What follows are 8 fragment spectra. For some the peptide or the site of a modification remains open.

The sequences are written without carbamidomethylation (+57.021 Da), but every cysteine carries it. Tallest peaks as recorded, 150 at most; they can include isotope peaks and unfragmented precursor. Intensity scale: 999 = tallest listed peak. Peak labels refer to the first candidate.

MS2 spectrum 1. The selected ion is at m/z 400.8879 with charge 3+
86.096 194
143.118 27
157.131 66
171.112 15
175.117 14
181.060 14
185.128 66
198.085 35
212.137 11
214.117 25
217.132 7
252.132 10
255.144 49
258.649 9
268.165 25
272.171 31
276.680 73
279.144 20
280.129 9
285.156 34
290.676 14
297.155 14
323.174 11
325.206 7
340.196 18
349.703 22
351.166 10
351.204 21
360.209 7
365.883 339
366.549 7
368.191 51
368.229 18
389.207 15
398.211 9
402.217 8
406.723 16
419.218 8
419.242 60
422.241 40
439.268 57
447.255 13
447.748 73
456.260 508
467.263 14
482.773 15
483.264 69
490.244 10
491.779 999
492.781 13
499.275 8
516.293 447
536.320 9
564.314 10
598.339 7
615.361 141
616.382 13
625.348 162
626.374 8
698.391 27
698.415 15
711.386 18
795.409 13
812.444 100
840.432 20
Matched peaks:
ion	m/z
imm(L/I)	86.096
y1	175.117
y6++	349.703
y3	389.207
b8-NH3++	398.211
b8++	406.723
b9-H2O++	447.255
b9-NH3++	447.748
b9++	456.260
y6	698.415
b8-NH3	795.409
b8	812.444
Potential peptides:
- ESAKSPVIVDR, 0.60

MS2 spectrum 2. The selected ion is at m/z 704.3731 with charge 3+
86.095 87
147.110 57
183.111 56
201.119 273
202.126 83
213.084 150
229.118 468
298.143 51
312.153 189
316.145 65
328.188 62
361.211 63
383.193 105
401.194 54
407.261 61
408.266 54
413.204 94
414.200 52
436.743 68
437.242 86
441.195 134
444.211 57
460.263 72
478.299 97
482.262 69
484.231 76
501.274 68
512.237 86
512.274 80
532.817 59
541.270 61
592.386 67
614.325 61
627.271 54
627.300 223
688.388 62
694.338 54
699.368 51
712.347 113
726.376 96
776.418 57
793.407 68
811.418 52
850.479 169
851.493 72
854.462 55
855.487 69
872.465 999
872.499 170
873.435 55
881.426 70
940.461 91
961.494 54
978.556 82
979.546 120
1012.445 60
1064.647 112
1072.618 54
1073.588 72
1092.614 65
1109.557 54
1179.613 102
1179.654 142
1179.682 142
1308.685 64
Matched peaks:
ion	m/z
imm(L/I)	86.095
y1	147.110
b2	229.118
int. PDV	312.153
b3	328.188
y3	361.211
int. APDV	383.193
int. PSVE	413.204
y8++	436.743
int. PDVE	441.195
b5-H2O	482.262
int. PSVEV	512.274
int. PDVEVS	627.300
y6	688.388
b7-H2O	694.338
b7	712.347
b8-H2O	793.407
b8	811.418
y8-H2O	854.462
y8	872.465
b9	940.461
Potential peptides:
- VEVTAPDVEVSLPSVEVDVK, 0.90
Bonds covered: 9 of 19

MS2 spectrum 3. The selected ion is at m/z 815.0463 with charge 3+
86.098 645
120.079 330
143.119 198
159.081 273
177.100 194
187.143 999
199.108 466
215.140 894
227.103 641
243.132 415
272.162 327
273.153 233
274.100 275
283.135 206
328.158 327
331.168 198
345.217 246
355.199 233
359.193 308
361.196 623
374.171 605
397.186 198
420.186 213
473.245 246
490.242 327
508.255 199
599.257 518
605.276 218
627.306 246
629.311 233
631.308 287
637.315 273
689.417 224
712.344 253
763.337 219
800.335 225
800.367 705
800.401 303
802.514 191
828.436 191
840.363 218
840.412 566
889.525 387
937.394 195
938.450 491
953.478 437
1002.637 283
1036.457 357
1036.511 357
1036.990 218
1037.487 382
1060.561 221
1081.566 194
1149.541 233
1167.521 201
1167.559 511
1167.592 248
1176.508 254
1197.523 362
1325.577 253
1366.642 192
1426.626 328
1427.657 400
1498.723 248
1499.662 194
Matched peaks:
ion	m/z
imm(L/I)	86.098
imm(F)	120.079
a2	187.143
b2	215.140
b3	272.162
b4-H2O	355.199
y2	361.196
int. PEF	374.171
y3	490.242
y4	637.315
y5	800.367
y7	1036.511
y9	1325.577
y10	1426.626
Potential peptides:
- TLGTPEFVTATECVHYFEWR, 0.90
Bonds covered: 9 of 19

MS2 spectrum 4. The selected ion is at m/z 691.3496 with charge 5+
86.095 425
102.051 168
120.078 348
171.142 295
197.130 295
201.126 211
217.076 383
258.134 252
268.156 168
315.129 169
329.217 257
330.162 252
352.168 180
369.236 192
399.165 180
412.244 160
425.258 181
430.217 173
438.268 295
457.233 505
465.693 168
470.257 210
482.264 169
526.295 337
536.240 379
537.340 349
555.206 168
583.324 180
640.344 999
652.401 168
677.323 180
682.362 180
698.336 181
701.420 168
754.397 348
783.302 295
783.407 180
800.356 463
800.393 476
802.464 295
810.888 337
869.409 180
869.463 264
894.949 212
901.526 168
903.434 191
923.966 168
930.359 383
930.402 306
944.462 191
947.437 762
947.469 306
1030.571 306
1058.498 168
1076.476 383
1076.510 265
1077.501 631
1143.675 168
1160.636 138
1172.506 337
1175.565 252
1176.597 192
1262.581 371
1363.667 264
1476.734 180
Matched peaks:
ion	m/z
imm(L/I)	86.095
imm(F)	120.078
int. SEL	330.162
y3	425.258
b5-H2O	438.268
b6-H2O	537.340
y5	583.324
y6	640.344
b7	652.401
y20+++	677.323
y7	800.393
y15++	810.888
y17++	894.949
y8	947.437
y9-H2O	1058.498
y9	1076.510
y10	1175.565
y11	1262.581
y12	1363.667
y13	1476.734
Potential peptides:
- VVSIGVPVSELLDDPSGPAGSLTSVEFCGGTHLR, 0.90
Bonds covered: 14 of 33

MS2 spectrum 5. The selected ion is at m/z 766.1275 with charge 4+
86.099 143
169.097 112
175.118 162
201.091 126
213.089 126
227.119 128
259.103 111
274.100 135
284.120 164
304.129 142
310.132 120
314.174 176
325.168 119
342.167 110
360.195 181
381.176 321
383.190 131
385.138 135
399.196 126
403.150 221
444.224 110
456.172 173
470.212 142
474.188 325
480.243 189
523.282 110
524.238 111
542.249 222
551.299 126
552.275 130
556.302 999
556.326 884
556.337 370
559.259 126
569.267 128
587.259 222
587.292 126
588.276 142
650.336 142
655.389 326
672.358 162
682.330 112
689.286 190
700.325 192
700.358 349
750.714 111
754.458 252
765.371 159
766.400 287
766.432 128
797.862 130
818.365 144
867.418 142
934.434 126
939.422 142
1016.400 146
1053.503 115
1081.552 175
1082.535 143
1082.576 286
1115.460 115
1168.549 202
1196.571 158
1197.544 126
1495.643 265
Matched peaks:
ion	m/z
imm(L/I)	86.099
y1	175.118
b3	274.100
y3	360.195
int. PPDA	381.176
int. PDAV	383.190
b4-H2O	385.138
b4	403.150
b5-H2O	456.172
b5	474.188
int. PPDAV	480.243
y5	556.326
b6-H2O	569.267
b6	587.259
y6	655.389
a7	672.358
b7-H2O	682.330
b7	700.358
y7	754.458
y10	1081.552
y11	1196.571
Potential peptides:
- SGEEALIIPPDAVAVDCKDPDDVVPVGQR, 0.90
Bonds covered: 12 of 28

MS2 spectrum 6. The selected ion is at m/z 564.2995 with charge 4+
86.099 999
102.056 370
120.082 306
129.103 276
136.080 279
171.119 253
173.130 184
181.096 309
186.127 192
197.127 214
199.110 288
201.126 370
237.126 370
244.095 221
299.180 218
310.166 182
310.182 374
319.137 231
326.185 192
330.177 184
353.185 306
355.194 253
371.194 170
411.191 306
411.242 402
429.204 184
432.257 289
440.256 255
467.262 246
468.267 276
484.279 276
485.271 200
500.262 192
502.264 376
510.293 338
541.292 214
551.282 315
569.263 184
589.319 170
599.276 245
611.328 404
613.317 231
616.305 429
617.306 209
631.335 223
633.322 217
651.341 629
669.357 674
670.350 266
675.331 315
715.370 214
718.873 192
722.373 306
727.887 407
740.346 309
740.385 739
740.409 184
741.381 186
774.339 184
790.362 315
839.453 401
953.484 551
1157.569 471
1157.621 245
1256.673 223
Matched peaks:
ion	m/z
imm(L/I)	86.099
imm(E)	102.056
imm(F)	120.082
y1-H2O	129.103
y2	310.182
b5-H2O	467.262
b5	485.271
int. PTVGF	502.264
y4	510.293
y5	611.328
int. PTVGFN	616.305
int. PTVGFN 13C	617.306
b7-H2O	669.357
b7-NH3	670.350
y13-H2O++	718.873
y6-H2O	722.373
y13++	727.887
y6	740.385
y7	839.453
y8	953.484
y10	1157.569
y11	1256.673
Potential peptides:
- LGQSVTTIPTVGFNVETVTYK, 0.90
Bonds covered: 10 of 20

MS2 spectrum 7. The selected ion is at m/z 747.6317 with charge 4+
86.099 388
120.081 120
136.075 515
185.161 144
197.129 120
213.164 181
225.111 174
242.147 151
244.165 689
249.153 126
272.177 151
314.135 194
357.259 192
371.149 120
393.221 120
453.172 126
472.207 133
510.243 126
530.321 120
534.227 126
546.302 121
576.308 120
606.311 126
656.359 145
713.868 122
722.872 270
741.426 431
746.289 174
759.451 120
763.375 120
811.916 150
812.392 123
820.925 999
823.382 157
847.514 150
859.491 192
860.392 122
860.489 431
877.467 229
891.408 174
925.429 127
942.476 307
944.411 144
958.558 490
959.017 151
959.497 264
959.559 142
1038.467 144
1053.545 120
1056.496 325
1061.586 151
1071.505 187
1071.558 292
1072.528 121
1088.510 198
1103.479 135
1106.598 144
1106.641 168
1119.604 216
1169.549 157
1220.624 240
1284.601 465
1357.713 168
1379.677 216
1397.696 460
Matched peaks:
ion	m/z
imm(L/I)	86.099
imm(F)	120.081
imm(Y)	136.075
a2	185.161
b2	213.164
y2	244.165
y12-H2O++	713.868
y12++	722.872
y14-H2O++	811.916
y14++	820.925
y15++	877.467
b10	942.476
y16++	959.017
b20++	1088.510
y9	1119.604
y10	1220.624
y11	1357.713
y25-NH3++	1379.677
Potential peptides:
- LVIQSTGGGEEYLPVSHTCFNLLDLPK, 0.90
Bonds covered: 11 of 26

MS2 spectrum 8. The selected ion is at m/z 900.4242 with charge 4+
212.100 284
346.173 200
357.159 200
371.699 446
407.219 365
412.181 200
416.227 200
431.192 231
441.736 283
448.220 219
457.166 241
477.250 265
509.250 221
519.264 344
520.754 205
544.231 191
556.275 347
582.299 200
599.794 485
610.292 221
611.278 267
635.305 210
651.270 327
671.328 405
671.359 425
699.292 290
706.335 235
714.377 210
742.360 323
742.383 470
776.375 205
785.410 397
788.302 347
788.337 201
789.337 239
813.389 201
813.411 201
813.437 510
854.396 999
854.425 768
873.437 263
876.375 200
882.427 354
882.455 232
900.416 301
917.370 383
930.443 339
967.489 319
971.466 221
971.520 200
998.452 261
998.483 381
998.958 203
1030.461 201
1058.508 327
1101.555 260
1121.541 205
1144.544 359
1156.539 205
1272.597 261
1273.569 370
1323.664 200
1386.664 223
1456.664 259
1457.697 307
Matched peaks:
ion	m/z
b8++	371.699
b9++	407.219
b4	416.227
b10-H2O++	441.736
b11-H2O++	477.250
b12-H2O++	520.754
b13-H2O++	556.275
b6-H2O	582.299
b14-H2O++	599.794
b15-H2O++	635.305
y5	651.270
b16-NH3++	671.328
b7	671.359
b8	742.383
y6	788.337
b9	813.411
b10-H2O	882.455
y7	917.370
y19++	998.483
y8	1030.461
b12	1058.508
y23++	1156.539
y10	1272.597
Potential peptides:
- RSTAPSAAASASASAAASSPAGGGAEALELLEHCGVCR, 0.90
Bonds covered: 12 of 37

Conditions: Origin (species): Homo sapiens. Cleavage enzyme: trypsin. Which instrument? TripleTOF 5600.